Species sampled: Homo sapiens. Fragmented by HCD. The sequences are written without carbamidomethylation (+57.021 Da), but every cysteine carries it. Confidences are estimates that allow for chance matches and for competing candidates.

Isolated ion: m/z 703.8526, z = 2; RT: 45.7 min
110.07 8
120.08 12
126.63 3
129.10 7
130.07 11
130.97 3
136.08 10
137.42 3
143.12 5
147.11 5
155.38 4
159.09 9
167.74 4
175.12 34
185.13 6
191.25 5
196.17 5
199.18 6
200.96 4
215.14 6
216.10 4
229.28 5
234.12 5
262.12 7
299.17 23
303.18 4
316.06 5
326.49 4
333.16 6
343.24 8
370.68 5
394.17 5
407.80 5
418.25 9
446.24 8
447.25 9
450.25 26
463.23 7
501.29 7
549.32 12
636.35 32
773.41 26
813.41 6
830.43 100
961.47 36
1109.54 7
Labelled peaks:
- imm H, 110.07
- imm F, 120.08
- y1, 175.12
- b2, 185.13
- int(NF-CO), 234.12
- int(NF), 262.12
- b3, 299.17
- y2, 303.18
- a4, 418.25
- b4, 446.24
- y3, 450.25
- y4, 549.32
- y5, 636.35
- y6, 773.41
- y7-NH3, 813.41
- y7, 830.43
- y8, 961.47
Ranked matches:
* LANFMGHSVFQR | high
PTMs: none
Chemical formula: C63H95N19O16S
Theoretical neutral mass: 1405.6925 Da
Share of listed intensity explained: 68%
From protein: Thyrotropin-releasing hormone-degrading ectoenzyme (TRHDE, Q9UKU6)
Position in protein: 582-593
Organism: Homo sapiens
Measured neutral mass: 1405.691 Da
Residues the ladder does not order: L1-A2